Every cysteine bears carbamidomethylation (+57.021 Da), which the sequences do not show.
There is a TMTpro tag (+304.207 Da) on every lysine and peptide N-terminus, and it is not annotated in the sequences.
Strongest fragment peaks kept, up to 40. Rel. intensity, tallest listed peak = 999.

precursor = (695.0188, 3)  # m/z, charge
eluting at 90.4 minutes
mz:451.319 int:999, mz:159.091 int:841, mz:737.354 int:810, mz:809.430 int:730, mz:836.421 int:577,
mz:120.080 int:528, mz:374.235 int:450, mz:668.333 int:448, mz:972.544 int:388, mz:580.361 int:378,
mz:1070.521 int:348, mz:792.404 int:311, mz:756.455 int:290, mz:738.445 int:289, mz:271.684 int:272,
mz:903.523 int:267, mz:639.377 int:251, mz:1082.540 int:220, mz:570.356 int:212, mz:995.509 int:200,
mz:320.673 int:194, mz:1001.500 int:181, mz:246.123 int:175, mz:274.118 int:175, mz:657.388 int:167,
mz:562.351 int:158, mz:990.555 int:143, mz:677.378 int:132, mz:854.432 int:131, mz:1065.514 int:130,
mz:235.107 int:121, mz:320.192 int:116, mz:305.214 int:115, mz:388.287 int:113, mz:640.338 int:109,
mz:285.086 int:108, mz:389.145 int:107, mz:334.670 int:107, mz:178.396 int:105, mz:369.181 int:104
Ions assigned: 451.319 is y1 +K, 580.361 is y2 +E, 809.430 is y4 +DN, 995.509 is y5 +W, 1082.540 is y6 +S, 668.333 is b3 +S(+79.97)PV, 854.432 is b5 +SV, 1001.500 is b6 +F, 562.351 is y2-18, 677.378 is y3-17, 792.404 is y4-17, 1065.514 is y6-17, 570.356 is b3-98, 657.388 is b4-98, 737.354 is b4-18, 756.455 is b5-98, 836.421 is b5-18, 903.523 is b6-98, 990.555 is b7-98, 1070.521 is b7-18, 640.338 is a3, 235.107 is internal-FS, 246.123 is internal-SW-28, 274.118 is internal-SW, 389.145 is internal-SWD, 120.080 is immonium F, 159.091 is immonium W, 305.214 is whole tag
Match: S(+79.97)PVSVFSWDNEK (confidence 0.99)
Mods: phosphorylation on S1
Elemental formula: C79[13C]14H142N17[15N]4O30P
Calculated monoisotopic mass: 2082.0320 Da
Explained intensity: 78%
Bond coverage: 7 of 11
From protein: Aurora kinase A- and ninein-interacting protein (AUNIP, Q9H7T9)
Precursor neutral mass: 2082.035 Da
Order not shown by the fragments: S1-V3, S4-V5, D9-N10

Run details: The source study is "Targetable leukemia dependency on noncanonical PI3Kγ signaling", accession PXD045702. The analysed material came from Homo sapiens. Conditions of this sample: extract: phosphopeptide enrichment (Fe-NTA). The enzyme used for digestion was trypsin. Spectra were recorded on Orbitrap Fusion Lumos using HCD fragmentation.